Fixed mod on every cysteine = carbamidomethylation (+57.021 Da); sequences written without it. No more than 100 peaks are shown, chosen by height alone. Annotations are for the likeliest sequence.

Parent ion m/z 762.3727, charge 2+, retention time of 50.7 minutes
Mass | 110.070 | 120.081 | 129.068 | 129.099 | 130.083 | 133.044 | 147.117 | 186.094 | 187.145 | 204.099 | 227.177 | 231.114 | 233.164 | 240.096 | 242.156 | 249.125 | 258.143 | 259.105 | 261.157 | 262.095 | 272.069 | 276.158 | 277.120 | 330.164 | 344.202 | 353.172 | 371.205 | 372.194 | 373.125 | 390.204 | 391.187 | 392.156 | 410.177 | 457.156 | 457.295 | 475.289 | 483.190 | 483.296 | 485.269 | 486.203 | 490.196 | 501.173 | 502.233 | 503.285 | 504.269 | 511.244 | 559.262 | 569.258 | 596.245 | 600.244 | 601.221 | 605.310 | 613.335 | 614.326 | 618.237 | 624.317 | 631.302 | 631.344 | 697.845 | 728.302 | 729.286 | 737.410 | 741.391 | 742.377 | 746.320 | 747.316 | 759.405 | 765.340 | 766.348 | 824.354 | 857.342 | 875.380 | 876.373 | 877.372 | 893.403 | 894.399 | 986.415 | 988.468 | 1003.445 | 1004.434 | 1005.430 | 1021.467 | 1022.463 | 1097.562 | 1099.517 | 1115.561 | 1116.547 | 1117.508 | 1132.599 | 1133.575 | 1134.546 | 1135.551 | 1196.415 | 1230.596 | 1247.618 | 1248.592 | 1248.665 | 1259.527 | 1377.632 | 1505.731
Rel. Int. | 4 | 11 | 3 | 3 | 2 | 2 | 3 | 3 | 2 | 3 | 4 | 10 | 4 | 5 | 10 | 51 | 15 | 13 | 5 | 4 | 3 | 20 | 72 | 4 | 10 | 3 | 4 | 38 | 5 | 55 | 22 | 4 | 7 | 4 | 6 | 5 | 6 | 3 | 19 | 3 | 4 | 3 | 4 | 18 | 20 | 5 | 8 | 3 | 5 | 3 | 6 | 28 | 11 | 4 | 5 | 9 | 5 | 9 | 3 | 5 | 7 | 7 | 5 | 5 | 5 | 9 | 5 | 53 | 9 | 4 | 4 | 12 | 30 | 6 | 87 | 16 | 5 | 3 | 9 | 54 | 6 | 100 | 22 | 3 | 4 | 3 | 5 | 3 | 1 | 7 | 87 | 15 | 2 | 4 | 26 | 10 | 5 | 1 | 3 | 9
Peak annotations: y2 at 276.158, y3 at 391.187, y4 at 504.269, y5 at 605.310, y6 at 765.340, y7 at 893.403, y8 at 1021.467, y8++ at 511.244, y9 at 1134.546, y10 at 1247.618, y10++ at 624.317, y11++ at 697.845, b2 at 277.120, b3 at 390.204, b4 at 503.285, b5 at 631.344, b6 at 759.405, b9 at 1133.575, b10 at 1248.592, b11 at 1377.632, y2-H2O at 258.143, y7-H2O at 875.380, y7-NH3 at 876.373, y8-NH3 at 1004.434, y8-H2O++ at 502.233, y9-NH3 at 1117.508, y9-NH3++ at 559.262, b2-H2O at 259.105, b3-H2O at 372.194, b4-H2O at 485.269, b5-H2O at 613.335, b5-NH3 at 614.326, b6-H2O at 741.391, b6-NH3 at 742.377, b8-NH3 at 1003.445, b9-H2O at 1115.561, b9-NH3 at 1116.547, b10-H2O at 1230.596, a2 at 249.125, a4 at 475.289, LL internal at 227.177, FL-CO internal at 233.164, FL internal at 261.157, TLD internal at 330.164, LLQQ internal at 483.296, CTLD internal at 490.196, Imm-F at 120.081, Imm-C(cam) at 133.044, y6 iso1 at 766.348, y7-NH3 iso1 at 877.372, y7 iso1 at 894.399, y8-NH3 iso1 at 1005.430, y8 iso1 at 1022.463, y9 iso1 at 1135.551
Best hit: EFLLQQCTLDEK (99%)
PTMs: only the fixed ones; Theoretical neutral mass: 1522.7337 Da; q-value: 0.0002; Precursor neutral mass: 1522.731 Da; Order taken from the database: none

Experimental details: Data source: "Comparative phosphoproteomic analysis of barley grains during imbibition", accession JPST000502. Experimental condition: organism: Hordeum vulgare; strain: Golden Promise; material: embryo; extract: phosphopeptide enrichment (HAMMOC, titania). The peptides come from proteins digested with trypsin. Source instrument: TripleTOF 5600.